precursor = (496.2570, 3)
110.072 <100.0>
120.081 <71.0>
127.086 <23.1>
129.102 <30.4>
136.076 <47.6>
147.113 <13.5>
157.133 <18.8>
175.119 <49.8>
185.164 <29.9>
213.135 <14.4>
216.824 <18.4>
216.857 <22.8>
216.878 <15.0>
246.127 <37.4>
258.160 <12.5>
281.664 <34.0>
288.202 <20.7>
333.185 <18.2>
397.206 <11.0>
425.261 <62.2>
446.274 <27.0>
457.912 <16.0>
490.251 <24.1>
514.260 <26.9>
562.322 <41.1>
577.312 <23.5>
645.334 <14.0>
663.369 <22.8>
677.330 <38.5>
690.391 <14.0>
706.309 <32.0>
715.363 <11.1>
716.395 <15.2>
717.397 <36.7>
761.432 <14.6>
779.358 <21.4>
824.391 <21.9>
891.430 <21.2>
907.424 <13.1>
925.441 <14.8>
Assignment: DRIEYFTHHIR (99%)
PTMs: none
Chemical formula: C67H99N21O18
Error: +1.0 ppm
Bonds covered: 8 of 10
Peak assignments: 175.119: y1; 288.202: y2; 425.261: y3; 213.135: y3++; 562.322: y4; 281.664: y4++; 663.369: y5; 457.912: y10+++; 514.260: b4; 677.330: b5; 824.391: b6; 925.441: b7; 397.206: y6-NH3++; 907.424: b7-H2O; 490.251: parent-H2O+++; 110.072: imm H; 120.081: imm F; 136.076: imm Y

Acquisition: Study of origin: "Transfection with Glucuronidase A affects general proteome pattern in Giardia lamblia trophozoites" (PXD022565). organism=Giardia duodenalis assemblage B. The proteins had been digested by trypsin. Mass spectrometer: Q Exactive HF. Fragmentation method: HCD.